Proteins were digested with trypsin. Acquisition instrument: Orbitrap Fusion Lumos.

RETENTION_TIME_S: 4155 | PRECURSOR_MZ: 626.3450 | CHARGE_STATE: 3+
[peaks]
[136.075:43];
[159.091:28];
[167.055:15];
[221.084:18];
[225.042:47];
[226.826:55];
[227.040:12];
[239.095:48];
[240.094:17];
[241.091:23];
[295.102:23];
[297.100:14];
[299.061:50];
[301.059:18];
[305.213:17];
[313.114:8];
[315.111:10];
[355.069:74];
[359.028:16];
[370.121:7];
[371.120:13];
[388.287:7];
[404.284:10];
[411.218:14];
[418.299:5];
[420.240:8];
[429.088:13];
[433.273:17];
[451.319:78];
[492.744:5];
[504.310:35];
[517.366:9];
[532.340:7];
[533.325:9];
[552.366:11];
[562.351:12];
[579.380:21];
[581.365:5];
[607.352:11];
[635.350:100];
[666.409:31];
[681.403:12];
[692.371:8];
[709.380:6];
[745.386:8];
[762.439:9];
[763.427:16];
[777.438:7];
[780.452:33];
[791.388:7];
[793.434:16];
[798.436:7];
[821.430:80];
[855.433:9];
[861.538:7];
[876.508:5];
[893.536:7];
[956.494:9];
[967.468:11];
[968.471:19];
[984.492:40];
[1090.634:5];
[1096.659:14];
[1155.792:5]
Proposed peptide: (tmtpro)-QAMWYINSQK(tmtpro), confident
Modifications: a TMTpro tag on the N-terminus and a TMTpro tag on K10; Precursor mass error: -1.6 ppm; Bonds covered: 9 of 9; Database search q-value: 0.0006; Stretches of unproven order: none
Assignments: imm(Y) = 136.075, imm(W) = 159.091, cleaved tag = 305.213, b1 = 433.273, y1 = 451.319, b2 = 504.310, y2-NH3 = 562.351, y2 = 579.380, a3 = 607.352, b3 = 635.350, y3 = 666.409, y4-H2O = 762.439, y4-NH3 = 763.427, y4 = 780.452, a4 = 793.434, b4 = 821.430, y5-NH3 = 876.508, y5 = 893.536, a5 = 956.494, b5-NH3 = 967.468, b5 = 984.492